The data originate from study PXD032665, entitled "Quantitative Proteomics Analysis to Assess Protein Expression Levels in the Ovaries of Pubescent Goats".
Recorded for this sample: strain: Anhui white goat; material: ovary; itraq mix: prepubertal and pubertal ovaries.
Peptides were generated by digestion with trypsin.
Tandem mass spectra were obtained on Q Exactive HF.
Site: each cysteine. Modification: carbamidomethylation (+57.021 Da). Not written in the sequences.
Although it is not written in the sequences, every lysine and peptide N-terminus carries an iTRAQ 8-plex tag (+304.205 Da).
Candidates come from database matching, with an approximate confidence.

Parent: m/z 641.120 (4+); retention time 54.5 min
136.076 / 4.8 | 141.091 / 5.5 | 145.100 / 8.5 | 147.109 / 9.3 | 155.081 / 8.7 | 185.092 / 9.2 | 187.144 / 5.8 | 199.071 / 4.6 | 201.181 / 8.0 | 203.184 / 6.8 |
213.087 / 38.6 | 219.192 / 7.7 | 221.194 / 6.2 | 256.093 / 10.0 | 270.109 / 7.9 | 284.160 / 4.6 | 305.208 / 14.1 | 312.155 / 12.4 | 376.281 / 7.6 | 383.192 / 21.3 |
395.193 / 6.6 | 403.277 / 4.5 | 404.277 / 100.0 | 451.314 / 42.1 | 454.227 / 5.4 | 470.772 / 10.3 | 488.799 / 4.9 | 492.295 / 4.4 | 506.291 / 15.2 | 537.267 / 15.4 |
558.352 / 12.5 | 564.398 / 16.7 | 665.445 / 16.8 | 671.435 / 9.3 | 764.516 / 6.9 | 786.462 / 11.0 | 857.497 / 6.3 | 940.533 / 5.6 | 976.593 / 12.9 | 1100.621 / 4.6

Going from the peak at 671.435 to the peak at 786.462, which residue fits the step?
Taking the difference yields 115.027, in agreement with aspartate (D), residue mass 115.027.

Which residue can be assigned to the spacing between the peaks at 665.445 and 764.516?
The residue matching the gap of 99.071 is valine (V), residue mass 99.068.

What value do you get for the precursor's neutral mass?
(m/z − 1.00728) × 4 = 2560.451 Da.

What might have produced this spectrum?
VPGIDATAALDTGVPDVTLK
Estimated confidence: almost certain, 99%

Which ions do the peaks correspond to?
155.081 -> internal PG, 185.092 -> internal PD-CO, 213.087 -> internal PD, 312.155 -> internal VPD, 376.281 -> a1, 383.192 -> internal PGID, 404.277 -> b1, 451.314 -> y1, 454.227 -> internal PGIDA, 488.799 -> y6²⁺, 558.352 -> b3, 564.398 -> y2, 665.445 -> y3, 671.435 -> b4, 764.516 -> y4, 786.462 -> b5, 857.497 -> b6, 940.533 -> b7-H2O, 976.593 -> y6, 1100.621 -> b9